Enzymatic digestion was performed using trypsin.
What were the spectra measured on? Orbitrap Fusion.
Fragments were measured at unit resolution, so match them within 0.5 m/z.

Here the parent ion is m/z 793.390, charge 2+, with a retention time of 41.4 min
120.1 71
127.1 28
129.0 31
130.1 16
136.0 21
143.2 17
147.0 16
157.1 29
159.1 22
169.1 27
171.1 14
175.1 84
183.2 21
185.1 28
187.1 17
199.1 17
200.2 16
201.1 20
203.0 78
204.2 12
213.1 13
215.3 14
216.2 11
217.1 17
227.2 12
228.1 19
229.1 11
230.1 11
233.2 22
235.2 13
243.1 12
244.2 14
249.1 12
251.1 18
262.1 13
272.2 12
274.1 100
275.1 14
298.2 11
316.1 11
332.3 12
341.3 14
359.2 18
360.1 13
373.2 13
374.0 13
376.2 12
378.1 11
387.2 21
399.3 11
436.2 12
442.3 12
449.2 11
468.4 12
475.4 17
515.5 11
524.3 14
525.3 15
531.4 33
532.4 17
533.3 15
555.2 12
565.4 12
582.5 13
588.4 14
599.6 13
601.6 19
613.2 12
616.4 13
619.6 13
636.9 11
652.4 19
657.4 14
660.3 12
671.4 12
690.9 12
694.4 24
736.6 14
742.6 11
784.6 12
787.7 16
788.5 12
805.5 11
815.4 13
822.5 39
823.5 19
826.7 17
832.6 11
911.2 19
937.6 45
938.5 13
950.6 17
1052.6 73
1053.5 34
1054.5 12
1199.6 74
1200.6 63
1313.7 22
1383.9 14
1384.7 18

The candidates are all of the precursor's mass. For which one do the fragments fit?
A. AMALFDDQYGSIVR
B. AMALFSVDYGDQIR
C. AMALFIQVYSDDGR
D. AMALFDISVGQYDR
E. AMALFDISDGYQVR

Option A. How many b and y ions does each candidate match? 11 for A, 9 for B, 7 for C, 8 for D and 9 for E.

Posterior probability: 0.99
Matched peaks: 274.1 (b(3)+); 175.1 (a(2)+ or y(1)+); 203.0 (b(2)+); 1199.6 (y(10)+); 1052.6 (y(9)+); 120.1 (Imm-F); 1200.6 (y(10)+ isotope); 937.6 (y(8)+); 822.5 (y(7)+); 1053.5 (y(9)+ isotope); 531.4 (y(5)+); 157.1 (y(1)-H2O+); 185.1 (b(2)-H2O+); 694.4 (y(6)+); 136.0 (Imm-Y); 387.2 (b(4)+ or y(3)+); 823.5 (y(7)+ isotope); 359.2 (a(4)+); 938.5 (y(8)+ isotope); 784.6 (prec-H2O++); 805.5 (y(7)-NH3+)